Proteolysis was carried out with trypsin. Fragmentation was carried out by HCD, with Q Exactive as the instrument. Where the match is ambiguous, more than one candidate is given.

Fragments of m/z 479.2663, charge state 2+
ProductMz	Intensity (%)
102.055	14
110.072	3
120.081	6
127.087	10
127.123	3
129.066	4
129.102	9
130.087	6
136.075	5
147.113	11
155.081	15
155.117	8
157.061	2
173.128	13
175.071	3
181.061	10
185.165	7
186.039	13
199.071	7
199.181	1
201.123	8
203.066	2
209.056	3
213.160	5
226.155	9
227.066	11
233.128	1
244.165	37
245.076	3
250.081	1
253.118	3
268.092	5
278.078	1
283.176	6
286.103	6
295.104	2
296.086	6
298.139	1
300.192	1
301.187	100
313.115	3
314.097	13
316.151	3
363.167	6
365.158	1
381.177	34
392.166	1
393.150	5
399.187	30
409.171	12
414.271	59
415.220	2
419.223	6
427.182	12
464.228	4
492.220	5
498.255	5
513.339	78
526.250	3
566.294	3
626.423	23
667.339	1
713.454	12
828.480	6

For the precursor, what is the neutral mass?
The expression (m/z − 1.00728) × 2 evaluates to 956.518 Da.

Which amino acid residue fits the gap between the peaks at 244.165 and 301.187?
Observed difference: 57.022. Matching residue: glycine (G). Residue mass: 57.021.

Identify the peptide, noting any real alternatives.
EN[Deamidated]SIVIGPK - high

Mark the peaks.
301.19: y3 | 513.34: y5 | 414.27: y4 | 244.17: y2 | 626.42: y6 | 155.08: internal GP | 102.06: a1 | 314.10: b3-H2O | 173.13: internal SI-CO | 427.18: b4-H2O | 713.45: y7 | 147.11: y1 | 227.07: b2-H2O | 127.09: internal GP-CO | 226.16: y2-H2O | 129.10: y1-H2O | 201.12: internal SI | 185.17: internal IV-CO | 828.48: y8 | 283.18: y3-H2O | 130.09: y1-NH3 | 213.16: internal IV | 526.25: b5-H2O | 175.07: internal N[Deamidated]S-CO | 316.15: internal N[Deamidated]SI | 245.08: b2 | 203.07: internal N[Deamidated]S | 415.22: internal N[Deamidated]SIV | 300.19: internal SIV | 298.14: internal N[Deamidated]SI-H2O

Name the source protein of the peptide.
FACT complex subunit spt16 (dre4, Q8IRG6), residues 359 to 367.

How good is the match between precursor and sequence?
m/z calculated: 479.2662. Resulting error: +0.2 ppm.

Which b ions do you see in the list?
b2.